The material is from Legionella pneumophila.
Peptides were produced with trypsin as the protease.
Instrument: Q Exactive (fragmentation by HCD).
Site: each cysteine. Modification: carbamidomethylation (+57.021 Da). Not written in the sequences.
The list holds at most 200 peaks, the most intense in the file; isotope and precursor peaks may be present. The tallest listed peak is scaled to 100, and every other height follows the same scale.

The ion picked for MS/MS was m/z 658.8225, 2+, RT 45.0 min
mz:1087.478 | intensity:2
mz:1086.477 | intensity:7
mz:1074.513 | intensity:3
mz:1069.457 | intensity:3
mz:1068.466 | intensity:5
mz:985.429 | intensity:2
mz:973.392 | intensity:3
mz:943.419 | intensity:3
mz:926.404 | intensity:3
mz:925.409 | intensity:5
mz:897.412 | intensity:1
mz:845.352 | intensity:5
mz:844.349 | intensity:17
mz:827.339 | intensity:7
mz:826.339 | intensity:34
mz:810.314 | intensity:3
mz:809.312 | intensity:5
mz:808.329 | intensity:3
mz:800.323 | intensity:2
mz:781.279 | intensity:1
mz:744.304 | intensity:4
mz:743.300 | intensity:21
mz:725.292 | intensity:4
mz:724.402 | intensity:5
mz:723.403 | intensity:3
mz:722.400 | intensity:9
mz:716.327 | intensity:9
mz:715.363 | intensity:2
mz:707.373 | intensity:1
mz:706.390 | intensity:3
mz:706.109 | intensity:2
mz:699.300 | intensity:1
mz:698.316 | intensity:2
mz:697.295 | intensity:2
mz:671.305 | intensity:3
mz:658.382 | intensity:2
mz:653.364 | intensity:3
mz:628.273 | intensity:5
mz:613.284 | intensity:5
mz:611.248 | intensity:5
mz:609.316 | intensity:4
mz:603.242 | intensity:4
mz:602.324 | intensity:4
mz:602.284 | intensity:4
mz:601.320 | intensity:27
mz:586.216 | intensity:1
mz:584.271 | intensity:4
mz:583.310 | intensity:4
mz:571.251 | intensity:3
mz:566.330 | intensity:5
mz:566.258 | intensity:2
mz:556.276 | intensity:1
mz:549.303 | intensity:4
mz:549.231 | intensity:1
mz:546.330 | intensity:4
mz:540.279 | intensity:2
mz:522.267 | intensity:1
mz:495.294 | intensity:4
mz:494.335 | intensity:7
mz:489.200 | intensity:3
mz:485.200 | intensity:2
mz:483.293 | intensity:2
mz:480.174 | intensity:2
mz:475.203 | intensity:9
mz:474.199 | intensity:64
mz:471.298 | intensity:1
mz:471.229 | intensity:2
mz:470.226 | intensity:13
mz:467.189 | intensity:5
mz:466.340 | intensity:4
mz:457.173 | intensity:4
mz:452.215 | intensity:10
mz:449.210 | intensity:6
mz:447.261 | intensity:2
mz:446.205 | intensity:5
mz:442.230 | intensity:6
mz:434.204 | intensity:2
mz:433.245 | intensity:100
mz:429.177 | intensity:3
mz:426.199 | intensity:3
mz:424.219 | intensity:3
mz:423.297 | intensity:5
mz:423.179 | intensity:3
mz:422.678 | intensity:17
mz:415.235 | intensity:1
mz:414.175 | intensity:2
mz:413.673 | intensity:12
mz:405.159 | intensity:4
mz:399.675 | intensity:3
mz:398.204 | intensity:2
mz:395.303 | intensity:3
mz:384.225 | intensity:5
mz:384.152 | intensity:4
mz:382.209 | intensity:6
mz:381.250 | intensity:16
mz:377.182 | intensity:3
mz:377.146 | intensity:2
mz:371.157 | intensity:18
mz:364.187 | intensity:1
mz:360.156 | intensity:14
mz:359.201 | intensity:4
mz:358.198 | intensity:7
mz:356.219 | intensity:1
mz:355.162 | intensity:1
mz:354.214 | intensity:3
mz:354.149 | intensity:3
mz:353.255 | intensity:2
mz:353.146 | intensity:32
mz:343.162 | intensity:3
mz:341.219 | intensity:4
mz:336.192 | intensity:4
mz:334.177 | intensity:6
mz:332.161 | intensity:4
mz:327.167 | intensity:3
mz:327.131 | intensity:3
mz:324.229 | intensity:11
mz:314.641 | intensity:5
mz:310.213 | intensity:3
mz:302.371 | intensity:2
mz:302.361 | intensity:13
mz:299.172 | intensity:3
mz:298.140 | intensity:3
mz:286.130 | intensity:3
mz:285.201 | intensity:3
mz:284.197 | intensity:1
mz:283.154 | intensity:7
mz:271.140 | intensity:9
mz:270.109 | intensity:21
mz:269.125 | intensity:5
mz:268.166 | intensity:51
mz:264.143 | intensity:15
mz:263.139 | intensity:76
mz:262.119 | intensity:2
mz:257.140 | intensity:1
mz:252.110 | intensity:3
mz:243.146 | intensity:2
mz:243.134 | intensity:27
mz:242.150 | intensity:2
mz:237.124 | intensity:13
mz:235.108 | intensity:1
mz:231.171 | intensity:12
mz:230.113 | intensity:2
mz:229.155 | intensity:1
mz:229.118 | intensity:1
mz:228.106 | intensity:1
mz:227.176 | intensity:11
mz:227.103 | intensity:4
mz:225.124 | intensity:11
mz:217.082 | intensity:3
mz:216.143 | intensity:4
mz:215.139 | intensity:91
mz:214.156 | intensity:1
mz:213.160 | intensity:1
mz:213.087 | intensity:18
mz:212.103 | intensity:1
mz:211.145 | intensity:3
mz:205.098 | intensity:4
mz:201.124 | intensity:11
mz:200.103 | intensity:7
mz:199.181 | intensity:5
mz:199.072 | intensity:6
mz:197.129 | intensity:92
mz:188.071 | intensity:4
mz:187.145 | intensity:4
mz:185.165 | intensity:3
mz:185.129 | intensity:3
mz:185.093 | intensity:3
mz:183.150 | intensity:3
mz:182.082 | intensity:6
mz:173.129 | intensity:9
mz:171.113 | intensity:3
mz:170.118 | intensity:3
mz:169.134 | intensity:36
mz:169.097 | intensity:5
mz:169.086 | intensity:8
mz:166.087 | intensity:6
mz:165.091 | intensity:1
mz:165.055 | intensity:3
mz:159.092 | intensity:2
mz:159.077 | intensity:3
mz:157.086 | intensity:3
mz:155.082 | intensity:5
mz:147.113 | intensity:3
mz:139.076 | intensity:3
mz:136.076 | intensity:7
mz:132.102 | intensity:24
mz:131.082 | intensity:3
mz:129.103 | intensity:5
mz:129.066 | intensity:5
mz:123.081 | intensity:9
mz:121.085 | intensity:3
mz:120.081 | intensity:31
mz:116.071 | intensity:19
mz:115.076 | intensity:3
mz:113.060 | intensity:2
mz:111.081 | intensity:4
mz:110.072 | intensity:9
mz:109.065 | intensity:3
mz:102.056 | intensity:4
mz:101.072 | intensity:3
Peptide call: EIPDFNPGDTVL
Estimated probability: 0.70
Peaks accounted for: 132.10 -> y1 | 231.17 -> y2 | 601.32 -> y6 | 715.36 -> y7 | 1074.51 -> y10 | 243.13 -> b2 | 602.28 -> b5 | 716.33 -> b6 | 985.43 -> b9 | 1086.48 -> b10 | 213.16 -> y2-H2O | 583.31 -> y6-H2O | 225.12 -> b2-H2O | 584.27 -> b5-H2O | 698.32 -> b6-H2O | 699.30 -> b6-NH3 | 1068.47 -> b10-H2O | 102.06 -> a1 | 215.14 -> a2 | 120.08 -> Imm-F | 121.09 -> Imm-F isotope | 216.14 -> a2 isotope | 602.32 -> y6 isotope | 1087.48 -> b10 isotope